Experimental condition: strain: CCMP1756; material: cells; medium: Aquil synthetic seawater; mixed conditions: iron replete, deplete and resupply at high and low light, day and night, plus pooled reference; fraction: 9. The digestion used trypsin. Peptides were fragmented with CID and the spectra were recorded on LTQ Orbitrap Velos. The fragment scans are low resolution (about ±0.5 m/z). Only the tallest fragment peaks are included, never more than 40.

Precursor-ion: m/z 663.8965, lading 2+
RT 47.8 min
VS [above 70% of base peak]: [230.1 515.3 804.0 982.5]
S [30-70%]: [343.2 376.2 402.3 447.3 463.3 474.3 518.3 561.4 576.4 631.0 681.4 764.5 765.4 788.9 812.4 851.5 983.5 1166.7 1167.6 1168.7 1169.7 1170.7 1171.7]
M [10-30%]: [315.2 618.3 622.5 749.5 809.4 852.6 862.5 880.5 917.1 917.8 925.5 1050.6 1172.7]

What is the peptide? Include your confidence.
(+229.16)-TALMYAAK(+229.16), very high

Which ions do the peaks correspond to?
y1	376.2
b2	402.3
y2	447.3
y6²⁺	463.3
b3	515.3
y3	518.3
a4	618.3
y4	681.4
b5	809.4
y5	812.4
b6-H2O	862.5
b6	880.5
y6	925.5

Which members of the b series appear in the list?
b2, b3, b5 and b6.

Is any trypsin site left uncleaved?
Count: 0.